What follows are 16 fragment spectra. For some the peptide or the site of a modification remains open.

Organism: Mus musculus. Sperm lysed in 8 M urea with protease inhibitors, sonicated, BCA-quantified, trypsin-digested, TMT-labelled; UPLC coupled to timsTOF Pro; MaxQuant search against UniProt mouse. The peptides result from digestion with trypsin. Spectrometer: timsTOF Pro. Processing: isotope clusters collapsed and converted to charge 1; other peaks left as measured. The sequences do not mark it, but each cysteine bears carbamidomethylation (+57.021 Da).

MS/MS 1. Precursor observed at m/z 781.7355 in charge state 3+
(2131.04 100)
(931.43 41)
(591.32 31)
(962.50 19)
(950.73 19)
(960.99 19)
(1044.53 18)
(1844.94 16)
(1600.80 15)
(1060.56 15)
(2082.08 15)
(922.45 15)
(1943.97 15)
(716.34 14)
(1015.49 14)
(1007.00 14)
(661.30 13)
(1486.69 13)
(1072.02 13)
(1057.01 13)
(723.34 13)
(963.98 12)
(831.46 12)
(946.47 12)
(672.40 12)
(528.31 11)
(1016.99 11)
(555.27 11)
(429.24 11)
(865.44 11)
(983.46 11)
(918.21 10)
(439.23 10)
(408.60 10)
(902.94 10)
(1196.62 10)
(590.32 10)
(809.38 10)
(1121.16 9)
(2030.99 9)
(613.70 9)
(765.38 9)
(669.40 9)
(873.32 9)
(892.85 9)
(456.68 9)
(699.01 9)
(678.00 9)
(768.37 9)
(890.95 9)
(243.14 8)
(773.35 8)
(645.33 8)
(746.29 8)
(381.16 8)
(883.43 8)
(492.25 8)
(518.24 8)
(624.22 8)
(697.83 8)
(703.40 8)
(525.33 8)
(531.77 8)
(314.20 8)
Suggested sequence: VLTSVDQYLELVGNSLPGTTSK + a sodium ion in place of a proton (+21.982 Da) (site open)
Confidence: 35%
Close rivals: TLFPNYFNGSEIVIAGKMVDK - 5%
Peak annotations (best match): 2131.04 is y20, 1600.80 is y15, 1060.56 is y11, 922.45 is y17^2+, 1015.49 is y19^2+, 1007.00 is y19-NH3^2+, 1057.01 is y20-H2O^2+, 590.32 is y6, 703.40 is y7, 314.20 is b3

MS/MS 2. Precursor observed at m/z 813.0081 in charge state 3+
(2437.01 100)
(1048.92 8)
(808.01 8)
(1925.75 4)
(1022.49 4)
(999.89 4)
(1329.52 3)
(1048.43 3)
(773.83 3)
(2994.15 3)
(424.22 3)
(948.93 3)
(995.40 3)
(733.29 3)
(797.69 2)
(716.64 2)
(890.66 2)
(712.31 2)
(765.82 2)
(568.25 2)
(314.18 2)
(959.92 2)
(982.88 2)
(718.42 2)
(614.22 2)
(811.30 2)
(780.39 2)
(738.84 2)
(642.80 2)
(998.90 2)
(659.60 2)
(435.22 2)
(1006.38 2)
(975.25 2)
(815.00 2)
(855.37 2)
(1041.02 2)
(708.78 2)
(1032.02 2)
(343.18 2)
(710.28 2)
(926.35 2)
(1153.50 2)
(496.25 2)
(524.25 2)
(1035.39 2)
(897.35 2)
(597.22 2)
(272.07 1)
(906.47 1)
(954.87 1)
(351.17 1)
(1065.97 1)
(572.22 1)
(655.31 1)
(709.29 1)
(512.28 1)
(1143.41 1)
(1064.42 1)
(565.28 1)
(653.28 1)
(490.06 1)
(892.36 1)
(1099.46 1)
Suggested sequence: GANVVAHEQN[+0.9840]SWHDYCFNCK
Confidence: 65%
Close rivals: GANVVAHEQ[+0.9840]NSWHDYCFNCK - 20%
Peak annotations (best match): 2437.01 is precursor, 1925.75 is y14, 1329.52 is y9, 1048.43 is y16^2+, 773.83 is b14^2+, 424.22 is b5-NH3, 568.25 is y4, 998.90 is y15^2+, 1006.38 is y7, 855.37 is b15^2+, 708.78 is y10^2+, 954.87 is y14-NH3^2+, 572.22 is y8^2+, 512.28 is b6

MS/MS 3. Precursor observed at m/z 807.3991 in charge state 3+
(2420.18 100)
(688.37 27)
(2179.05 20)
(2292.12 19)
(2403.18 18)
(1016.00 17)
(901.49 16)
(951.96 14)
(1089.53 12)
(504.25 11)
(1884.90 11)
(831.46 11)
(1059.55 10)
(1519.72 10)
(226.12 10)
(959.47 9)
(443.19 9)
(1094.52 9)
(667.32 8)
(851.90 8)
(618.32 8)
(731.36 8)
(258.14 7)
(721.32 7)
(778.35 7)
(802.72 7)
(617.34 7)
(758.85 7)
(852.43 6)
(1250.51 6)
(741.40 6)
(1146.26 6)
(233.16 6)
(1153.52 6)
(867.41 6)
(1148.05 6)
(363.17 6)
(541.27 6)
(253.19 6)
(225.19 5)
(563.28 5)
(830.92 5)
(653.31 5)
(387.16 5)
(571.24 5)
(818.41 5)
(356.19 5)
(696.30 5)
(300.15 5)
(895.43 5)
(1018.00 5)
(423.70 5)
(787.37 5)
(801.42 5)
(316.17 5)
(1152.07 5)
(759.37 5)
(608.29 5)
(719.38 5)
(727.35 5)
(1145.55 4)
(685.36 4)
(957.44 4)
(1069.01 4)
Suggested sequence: KNFESLSEAFSVASAAAALSQNR with a sodium ion in place of a proton (+21.982 Da); the site is not settled
Confidence: 40%
Peak annotations: 688.37 is y6, 2292.12 is y22, 1016.00 is y20^2+, 901.49 is y9, 1089.53 is y21^2+, 504.25 is y4, 1884.90 is y19-NH3, 1059.55 is y11, 1519.72 is b14, 226.12 is b2-NH3, 617.34 is y5, 741.40 is y7-H2O, 787.37 is b15-NH3^2+, 719.38 is b6, 957.44 is b8

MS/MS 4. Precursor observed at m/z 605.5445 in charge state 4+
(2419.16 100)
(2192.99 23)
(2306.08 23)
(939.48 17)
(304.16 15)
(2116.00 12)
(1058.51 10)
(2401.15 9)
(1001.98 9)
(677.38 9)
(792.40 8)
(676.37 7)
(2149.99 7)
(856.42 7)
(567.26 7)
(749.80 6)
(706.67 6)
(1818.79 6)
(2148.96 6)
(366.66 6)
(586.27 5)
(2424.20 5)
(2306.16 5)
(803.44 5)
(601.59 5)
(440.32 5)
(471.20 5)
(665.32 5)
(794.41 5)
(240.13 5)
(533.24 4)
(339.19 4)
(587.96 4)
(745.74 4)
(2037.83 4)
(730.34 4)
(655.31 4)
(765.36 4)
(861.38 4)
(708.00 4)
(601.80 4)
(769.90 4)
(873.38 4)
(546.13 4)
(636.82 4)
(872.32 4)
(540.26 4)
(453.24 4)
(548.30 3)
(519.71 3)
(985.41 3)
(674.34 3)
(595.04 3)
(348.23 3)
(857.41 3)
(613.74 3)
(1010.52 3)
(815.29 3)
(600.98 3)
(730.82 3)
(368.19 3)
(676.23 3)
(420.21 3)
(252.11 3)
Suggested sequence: no confident match

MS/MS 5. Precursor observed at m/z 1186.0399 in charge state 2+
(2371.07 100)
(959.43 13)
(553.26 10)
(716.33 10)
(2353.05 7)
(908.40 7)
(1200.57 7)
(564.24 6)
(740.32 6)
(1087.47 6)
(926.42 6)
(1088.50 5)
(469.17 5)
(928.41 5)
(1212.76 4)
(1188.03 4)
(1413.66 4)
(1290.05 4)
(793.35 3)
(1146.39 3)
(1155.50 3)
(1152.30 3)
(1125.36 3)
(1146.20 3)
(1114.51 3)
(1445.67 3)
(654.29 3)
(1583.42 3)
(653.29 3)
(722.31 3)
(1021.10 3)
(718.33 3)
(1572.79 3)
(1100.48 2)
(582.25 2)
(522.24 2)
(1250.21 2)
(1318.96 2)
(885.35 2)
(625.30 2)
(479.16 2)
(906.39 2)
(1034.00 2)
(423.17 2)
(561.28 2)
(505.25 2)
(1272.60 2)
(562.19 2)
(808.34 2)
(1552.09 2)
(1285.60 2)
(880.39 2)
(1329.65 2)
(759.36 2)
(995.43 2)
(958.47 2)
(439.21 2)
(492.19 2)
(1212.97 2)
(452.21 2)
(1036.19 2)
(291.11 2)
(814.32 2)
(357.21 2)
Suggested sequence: MSSYLASWSSAIQGWYNEYK
Confidence: 99%
Peak annotations: 2371.07 is precursor, 959.43 is y7, 553.26 is y4, 716.33 is y5, 908.40 is b8-H2O, 1200.57 is y9, 564.24 is b5-H2O, 740.32 is b7, 1087.47 is y8, 926.42 is b8, 469.17 is b4, 1445.67 is y12, 653.29 is b6, 722.31 is b7-H2O, 1100.48 is b10, 582.25 is b5, 625.30 is a6, 995.43 is b9-H2O, 439.21 is y3

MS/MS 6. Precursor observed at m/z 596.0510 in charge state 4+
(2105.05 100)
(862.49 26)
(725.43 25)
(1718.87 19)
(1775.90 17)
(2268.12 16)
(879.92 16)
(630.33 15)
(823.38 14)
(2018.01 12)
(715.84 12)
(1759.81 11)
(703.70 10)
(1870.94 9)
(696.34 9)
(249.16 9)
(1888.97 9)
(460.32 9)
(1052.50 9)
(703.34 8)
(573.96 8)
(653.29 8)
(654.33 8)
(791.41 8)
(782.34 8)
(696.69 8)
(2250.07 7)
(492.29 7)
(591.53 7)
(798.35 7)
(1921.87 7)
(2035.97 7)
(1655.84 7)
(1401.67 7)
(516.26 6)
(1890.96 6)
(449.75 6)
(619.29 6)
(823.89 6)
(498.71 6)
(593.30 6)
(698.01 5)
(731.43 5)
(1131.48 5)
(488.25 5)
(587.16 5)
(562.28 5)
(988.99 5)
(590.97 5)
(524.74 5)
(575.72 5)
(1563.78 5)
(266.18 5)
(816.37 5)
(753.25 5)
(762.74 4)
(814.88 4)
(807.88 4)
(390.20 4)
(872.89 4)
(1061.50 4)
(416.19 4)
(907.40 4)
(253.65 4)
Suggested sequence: LYSEIGHEEFSNIHHQLISK
Confidence: 99%
Peak annotations: 2105.05 is y18, 862.49 is y7, 725.43 is y6, 1718.87 is y14, 1775.90 is y15, 2268.12 is y19, 879.92 is y15-NH3^2+, 630.33 is y16^3+, 2018.01 is y17, 1870.94 is y16-H2O, 249.16 is a2, 1888.97 is y16, 460.32 is y4, 791.41 is y13^2+, 2250.07 is y19-H2O, 492.29 is internal-HQLI, 1921.87 is b16, 1563.78 is y13-H2O

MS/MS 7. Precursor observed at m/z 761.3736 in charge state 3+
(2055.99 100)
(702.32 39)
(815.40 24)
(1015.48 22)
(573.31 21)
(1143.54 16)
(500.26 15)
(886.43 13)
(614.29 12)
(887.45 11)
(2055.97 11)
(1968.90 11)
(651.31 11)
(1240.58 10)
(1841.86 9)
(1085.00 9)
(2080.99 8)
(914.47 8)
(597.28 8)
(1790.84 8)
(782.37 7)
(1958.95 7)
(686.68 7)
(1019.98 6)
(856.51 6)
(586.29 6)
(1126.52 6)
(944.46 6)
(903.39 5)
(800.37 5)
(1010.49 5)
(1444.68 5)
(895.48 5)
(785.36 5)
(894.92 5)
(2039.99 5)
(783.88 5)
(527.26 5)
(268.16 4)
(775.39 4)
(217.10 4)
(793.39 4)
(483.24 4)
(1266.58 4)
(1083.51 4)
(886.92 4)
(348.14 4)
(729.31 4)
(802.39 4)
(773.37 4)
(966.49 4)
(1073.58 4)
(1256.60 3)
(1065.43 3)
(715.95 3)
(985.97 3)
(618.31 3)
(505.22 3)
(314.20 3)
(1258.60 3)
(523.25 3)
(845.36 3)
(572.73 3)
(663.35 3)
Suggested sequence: LSLQNCGLTEAGCGILPGMLR + a sodium ion in place of a proton (+21.982 Da) (site open)
Confidence: 40%
Peak annotations: 573.31 is y5, 500.26 is y9-NH3^2+, 886.43 is b8, 1968.90 is y18, 1085.00 is y20^2+, 856.51 is y8, 783.88 is y15^2+, 775.39 is y15-NH3^2+, 1266.58 is b12, 773.37 is b7, 1073.58 is y10, 314.20 is b3

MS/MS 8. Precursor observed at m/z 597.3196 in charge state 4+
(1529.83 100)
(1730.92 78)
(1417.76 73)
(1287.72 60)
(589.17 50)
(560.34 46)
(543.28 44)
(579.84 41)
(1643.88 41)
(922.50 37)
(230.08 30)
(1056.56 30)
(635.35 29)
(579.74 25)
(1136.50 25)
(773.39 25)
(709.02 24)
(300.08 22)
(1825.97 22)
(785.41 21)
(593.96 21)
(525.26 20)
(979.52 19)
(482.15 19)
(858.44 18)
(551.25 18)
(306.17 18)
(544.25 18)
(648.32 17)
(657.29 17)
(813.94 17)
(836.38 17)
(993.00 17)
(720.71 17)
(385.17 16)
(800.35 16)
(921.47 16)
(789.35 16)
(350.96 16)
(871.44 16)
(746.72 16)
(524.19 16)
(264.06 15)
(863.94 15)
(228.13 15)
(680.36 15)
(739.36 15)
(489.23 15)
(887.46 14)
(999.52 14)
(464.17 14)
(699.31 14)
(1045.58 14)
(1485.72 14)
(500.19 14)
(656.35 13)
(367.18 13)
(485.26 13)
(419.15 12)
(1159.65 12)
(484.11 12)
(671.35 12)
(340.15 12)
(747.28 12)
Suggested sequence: IISN[+0.9840]NLSNIEELKEIDADVKK
Confidence: 50%
Close rivals: IISNN[+0.9840]LSNIEELKEIDADVKK - 45%
Peak annotations (best match): 1529.83 is y13, 1730.92 is y15, 1287.72 is y11, 560.34 is y5, 543.28 is b5, 579.84 is y10^2+, 1643.88 is y14, 922.50 is y16^2+, 230.08 is internal-N[+0.9840]N, 1056.56 is b19^2+, 635.35 is y11-H2O^2+, 1825.97 is y16-H2O, 525.26 is b5-H2O, 979.52 is y17^2+, 813.94 is y14-NH3^2+, 720.71 is y19^3+, 1045.58 is y9, 656.35 is b6, 485.26 is internal-IEEL

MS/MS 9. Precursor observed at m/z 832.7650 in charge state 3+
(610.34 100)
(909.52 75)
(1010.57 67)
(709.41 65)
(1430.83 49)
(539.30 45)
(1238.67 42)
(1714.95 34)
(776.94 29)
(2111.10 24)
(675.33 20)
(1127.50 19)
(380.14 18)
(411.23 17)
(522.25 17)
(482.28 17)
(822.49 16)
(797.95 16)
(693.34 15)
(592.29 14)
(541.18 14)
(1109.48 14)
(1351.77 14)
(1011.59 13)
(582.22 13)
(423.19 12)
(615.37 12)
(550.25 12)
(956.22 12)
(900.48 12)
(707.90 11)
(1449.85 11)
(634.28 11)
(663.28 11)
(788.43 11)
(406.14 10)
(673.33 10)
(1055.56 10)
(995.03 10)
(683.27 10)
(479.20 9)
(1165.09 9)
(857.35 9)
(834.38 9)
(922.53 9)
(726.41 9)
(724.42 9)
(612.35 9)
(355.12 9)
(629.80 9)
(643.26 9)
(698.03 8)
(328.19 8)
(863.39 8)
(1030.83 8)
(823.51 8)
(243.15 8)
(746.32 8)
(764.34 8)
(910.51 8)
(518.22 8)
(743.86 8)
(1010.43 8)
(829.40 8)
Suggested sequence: VATDYMTYTVIDITSLVAGAVHR
Confidence: 99%
Peak annotations: 610.34 is y6, 909.52 is y9, 1010.57 is y10, 709.41 is y7, 539.30 is y5, 1238.67 is y12, 1714.95 is y16, 1127.50 is b10-H2O, 482.28 is y4, 822.49 is y8, 1351.77 is y13, 550.25 is b5, 663.28 is b6-H2O, 1055.56 is y19^2+, 328.19 is internal-VID, 764.34 is b7-H2O

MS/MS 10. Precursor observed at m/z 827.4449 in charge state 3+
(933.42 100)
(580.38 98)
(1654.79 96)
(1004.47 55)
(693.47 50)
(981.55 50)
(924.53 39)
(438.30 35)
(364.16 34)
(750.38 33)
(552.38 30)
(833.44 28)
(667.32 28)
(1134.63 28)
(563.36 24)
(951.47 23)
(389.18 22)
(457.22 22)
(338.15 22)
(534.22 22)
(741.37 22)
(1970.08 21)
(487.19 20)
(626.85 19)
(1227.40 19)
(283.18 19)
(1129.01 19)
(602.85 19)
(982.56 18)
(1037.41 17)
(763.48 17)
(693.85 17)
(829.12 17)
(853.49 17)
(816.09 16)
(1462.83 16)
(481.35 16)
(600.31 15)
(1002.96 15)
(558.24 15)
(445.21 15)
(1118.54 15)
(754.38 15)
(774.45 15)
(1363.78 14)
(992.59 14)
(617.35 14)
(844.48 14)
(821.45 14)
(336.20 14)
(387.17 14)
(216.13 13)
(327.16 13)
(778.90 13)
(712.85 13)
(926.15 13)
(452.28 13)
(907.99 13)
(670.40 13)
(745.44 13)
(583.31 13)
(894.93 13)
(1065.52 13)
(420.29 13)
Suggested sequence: [+26.0157]-KGLIAAICAGPTALLAHEVGFGCK
Confidence: 40%
Peak annotations: 933.42 is y8, 580.38 is b6, 1004.47 is y9, 693.47 is b7, 981.55 is b10, 924.53 is b9, 438.30 is b4, 364.16 is y3, 750.38 is y14^2+, 552.38 is a6, 667.32 is y6, 563.36 is b6-NH3, 338.15 is internal-AHE, 741.37 is y14-H2O^2+, 1970.08 is b20, 853.49 is b8, 774.45 is b16^2+, 1363.78 is b14, 778.90 is y15^2+, 420.29 is b4-H2O

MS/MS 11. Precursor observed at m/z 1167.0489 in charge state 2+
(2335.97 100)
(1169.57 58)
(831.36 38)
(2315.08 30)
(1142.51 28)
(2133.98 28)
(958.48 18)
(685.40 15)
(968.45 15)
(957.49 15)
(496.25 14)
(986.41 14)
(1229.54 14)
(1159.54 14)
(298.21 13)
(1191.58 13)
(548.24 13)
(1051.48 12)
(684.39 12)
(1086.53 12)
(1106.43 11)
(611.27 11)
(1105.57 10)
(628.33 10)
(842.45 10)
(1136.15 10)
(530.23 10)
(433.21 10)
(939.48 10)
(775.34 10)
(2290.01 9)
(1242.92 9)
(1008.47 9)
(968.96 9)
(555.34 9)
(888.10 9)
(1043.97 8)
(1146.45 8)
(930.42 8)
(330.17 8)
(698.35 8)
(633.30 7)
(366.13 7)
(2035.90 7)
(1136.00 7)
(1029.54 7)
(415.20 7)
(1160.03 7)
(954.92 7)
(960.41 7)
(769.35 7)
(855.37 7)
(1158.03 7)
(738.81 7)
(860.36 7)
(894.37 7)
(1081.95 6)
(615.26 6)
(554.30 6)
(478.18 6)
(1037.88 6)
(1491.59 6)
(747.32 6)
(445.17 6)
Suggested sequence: ALIESGLGTDFSPDVGYN[+0.9840]GYTR
Confidence: 90%
Peak annotations: 831.36 is y7, 1142.51 is y10, 957.49 is b10, 496.25 is y4, 1229.54 is y11, 298.21 is b3, 1191.58 is b12, 684.39 is b7, 1086.53 is b11-H2O, 611.27 is y5, 842.45 is b9, 939.48 is b10-H2O, 930.42 is y8, 330.17 is internal-IES, 2035.90 is y19, 1158.03 is precursor-H2O^2+

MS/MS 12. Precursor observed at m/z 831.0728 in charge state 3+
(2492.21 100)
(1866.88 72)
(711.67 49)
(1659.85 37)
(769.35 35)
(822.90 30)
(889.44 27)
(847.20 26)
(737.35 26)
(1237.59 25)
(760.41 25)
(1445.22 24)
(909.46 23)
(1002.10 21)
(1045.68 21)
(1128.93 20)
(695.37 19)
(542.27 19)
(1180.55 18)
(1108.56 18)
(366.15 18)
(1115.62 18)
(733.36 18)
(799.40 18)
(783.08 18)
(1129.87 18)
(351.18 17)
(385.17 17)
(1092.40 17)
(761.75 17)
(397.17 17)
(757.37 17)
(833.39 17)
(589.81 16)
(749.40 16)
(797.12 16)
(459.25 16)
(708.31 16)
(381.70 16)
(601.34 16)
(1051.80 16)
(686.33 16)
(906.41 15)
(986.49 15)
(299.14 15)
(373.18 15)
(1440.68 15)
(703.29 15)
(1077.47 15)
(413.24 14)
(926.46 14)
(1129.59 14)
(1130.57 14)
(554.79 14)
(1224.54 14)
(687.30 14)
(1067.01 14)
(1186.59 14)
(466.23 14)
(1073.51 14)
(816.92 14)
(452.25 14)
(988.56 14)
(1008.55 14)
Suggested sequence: SGTIGSHELPGAFEAAGFHLNEHL
Confidence: 75%
Peak annotations: 1866.88 is b19, 769.35 is b8, 1237.59 is y11, 909.46 is y7, 1180.55 is b23^2+, 1108.56 is y10, 385.17 is b8^2+, 381.70 is y6^2+, 986.49 is y18-NH3^2+, 373.18 is y6-NH3^2+, 926.46 is y17^2+, 554.79 is y10^2+, 1067.01 is y20^2+

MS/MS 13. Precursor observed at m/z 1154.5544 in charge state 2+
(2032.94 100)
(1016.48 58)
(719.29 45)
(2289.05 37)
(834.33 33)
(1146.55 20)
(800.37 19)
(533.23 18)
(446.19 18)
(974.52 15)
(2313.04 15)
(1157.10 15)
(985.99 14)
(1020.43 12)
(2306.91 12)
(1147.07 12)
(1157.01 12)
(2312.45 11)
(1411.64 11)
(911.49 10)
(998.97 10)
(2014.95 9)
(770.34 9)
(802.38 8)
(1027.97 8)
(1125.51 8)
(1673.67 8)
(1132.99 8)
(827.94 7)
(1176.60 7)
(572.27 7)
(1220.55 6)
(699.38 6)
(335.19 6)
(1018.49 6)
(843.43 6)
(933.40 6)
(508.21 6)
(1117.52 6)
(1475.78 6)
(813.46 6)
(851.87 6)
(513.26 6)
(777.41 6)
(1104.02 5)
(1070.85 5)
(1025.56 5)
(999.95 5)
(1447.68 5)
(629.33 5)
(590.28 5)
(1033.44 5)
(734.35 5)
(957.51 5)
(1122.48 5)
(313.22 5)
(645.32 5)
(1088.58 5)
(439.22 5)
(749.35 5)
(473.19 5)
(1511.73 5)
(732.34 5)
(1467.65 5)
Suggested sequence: YLPSEGTLLNSLSVDPDAECK
Confidence: 90%
Peak annotations: 1016.48 is y19^2+, 719.29 is y6, 834.33 is y7, 974.52 is b9, 1020.43 is y9, 2014.95 is y19-NH3, 572.27 is b5-H2O, 1220.55 is y11, 843.43 is b8-H2O, 933.40 is y8, 1447.68 is y13, 590.28 is b5, 1088.58 is b10

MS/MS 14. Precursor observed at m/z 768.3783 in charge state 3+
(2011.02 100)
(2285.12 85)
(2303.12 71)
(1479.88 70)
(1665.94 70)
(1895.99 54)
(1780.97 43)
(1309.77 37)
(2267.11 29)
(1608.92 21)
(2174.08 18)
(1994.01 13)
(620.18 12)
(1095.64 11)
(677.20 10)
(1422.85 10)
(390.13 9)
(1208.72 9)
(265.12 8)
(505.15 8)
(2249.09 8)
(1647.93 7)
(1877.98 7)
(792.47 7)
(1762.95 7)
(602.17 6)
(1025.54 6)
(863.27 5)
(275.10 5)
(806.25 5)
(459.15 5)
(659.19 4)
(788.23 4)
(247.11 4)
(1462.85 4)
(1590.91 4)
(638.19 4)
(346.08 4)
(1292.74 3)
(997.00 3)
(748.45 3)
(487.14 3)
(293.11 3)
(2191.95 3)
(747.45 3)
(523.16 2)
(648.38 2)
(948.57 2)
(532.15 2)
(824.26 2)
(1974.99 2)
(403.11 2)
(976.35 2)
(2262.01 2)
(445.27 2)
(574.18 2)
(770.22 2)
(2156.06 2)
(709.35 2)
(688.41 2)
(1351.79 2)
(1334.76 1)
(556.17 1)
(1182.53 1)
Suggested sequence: EYDDN[+0.9840]GEGITIFRPLHLANK
Confidence: 99%
Peak annotations: 2011.02 is y18, 2303.12 is precursor, 1479.88 is y13, 1665.94 is y15, 1895.99 is y17, 1780.97 is y16, 1309.77 is y11, 1608.92 is y14, 2174.08 is y19, 1994.01 is y18-NH3, 620.18 is b5-H2O, 1095.64 is y9, 677.20 is b6-H2O, 1422.85 is y12, 390.13 is b3-H2O, 1208.72 is y10, 265.12 is a2, 505.15 is b4-H2O, 1647.93 is y15-H2O, 1877.98 is y17-H2O, 792.47 is y7, 1762.95 is y16-H2O, 863.27 is b8-H2O, 275.10 is b2-H2O, 806.25 is b7-H2O, 1462.85 is y13-NH3, 1590.91 is y14-H2O, 638.19 is b5, 346.08 is internal-DDN[+0.9840], 1292.74 is y11-NH3, 997.00 is y18-H2O^2+, 293.11 is b2, 523.16 is b4, 948.57 is y8, 824.26 is b7, 403.11 is internal-DDN[+0.9840]G, 976.35 is b9-H2O, 445.27 is y4, 2156.06 is y19-H2O

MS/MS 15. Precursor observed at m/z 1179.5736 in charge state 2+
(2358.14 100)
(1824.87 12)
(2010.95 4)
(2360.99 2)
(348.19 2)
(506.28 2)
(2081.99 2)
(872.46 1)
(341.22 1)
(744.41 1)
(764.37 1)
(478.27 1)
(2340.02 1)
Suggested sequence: YIAWPLQGW[+31.9898]QATFGGGDHPPK
Confidence: 35%
Peak annotations: 2358.14 is precursor, 1824.87 is y17, 2010.95 is y18, 348.19 is b3, 2081.99 is y19, 872.46 is b7, 341.22 is y3, 744.41 is b6, 764.37 is y8, 478.27 is y4

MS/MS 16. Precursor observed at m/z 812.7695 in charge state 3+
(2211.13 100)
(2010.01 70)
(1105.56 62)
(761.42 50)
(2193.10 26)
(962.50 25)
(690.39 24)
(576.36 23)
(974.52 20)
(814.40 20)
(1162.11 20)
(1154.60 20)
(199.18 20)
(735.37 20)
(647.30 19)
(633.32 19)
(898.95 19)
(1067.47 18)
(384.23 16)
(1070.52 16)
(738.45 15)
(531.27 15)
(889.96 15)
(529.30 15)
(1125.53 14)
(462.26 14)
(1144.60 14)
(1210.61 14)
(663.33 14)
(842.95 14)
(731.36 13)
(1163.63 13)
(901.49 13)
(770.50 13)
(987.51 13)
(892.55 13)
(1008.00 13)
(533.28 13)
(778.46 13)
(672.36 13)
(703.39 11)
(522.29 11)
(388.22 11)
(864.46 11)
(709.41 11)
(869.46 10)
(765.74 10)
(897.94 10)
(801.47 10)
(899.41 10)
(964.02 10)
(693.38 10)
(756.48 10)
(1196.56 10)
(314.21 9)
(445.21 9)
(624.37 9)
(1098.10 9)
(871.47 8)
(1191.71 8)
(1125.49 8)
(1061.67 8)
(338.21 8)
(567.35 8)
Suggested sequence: IISLSQLLQEDSLNVADLSSLR, carrying a sodium ion in place of a proton (+21.982 Da) at an undetermined site
Confidence: 40%
Peak annotations: 2010.01 is y18, 1105.56 is y20^2+, 761.42 is y7, 2193.10 is y20-NH3, 690.39 is y6, 974.52 is y9, 1162.11 is y21^2+, 199.18 is a2, 738.45 is b7-NH3, 462.26 is y4, 672.36 is y6-H2O, 314.21 is b3, 624.37 is b6-H2O